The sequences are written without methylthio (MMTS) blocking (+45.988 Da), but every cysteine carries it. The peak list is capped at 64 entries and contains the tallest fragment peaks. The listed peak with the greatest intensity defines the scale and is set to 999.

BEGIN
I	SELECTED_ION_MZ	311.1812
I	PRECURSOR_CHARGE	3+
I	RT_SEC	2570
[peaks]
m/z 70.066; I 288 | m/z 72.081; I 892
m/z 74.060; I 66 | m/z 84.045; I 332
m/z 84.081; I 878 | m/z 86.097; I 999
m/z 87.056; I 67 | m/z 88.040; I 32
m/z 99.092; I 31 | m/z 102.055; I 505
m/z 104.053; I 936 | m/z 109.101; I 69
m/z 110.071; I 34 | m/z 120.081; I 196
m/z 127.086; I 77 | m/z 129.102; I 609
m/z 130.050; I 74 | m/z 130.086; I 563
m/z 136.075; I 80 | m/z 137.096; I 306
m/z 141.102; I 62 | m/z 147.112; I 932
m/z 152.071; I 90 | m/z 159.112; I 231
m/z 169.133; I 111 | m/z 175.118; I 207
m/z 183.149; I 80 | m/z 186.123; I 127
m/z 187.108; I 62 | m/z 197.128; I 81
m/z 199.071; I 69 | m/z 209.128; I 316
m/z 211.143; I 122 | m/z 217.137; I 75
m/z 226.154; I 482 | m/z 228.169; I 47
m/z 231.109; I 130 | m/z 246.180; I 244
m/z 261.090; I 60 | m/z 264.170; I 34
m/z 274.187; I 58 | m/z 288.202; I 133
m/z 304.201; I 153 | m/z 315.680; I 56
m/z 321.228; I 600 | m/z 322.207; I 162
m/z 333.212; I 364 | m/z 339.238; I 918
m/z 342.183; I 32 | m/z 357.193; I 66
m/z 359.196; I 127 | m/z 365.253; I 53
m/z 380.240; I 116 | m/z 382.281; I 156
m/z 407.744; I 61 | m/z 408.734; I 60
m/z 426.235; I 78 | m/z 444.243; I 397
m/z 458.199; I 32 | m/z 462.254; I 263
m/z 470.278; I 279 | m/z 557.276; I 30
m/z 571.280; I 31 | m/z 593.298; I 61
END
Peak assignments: y1+ +K = 147.112; y1++ = 74.060; y2+ +V = 246.180; y3+ +S = 333.212; y4+ +E = 462.254; y5+ +M = 593.298; b2+ +KP = 226.154; b3+ +L = 339.238; b4+ +M = 470.278; y1-H2O+ = 129.102; y1-NH3+ = 130.086; y2-H2O+ = 228.169; y4-H2O+ = 444.243; b2-NH3+ = 209.128; b3-H2O+ = 321.228; internal SV-CO = 159.112; internal PL-CO = 183.149; internal SV = 187.108; internal PL = 211.143; internal ME = 261.090; internal PLM = 342.183; P immonium = 70.066; V immonium = 72.081; E-H2O immonium = 84.045; K-NH3 immonium = 84.081; L/I immonium = 86.097; E immonium = 102.055; M immonium = 104.053
Ranking:
1. KPLMESVK | 99%
Modified residues: none
Chemical formula: C41H74N10O12S
Calculated mass: 930.5208 Da
Explained intensity: 78%
Bonds covered: 6 of 7
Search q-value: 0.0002
Source protein: ATP-dependent 6-phosphofructokinase subunit beta (PFK2, P16862)
Order not shown by the fragments: K1-P2

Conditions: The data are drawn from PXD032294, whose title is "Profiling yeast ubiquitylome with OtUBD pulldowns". The sample under study is from Saccharomyces cerevisiae. Digest: trypsin. Acquisition was done on Q Exactive.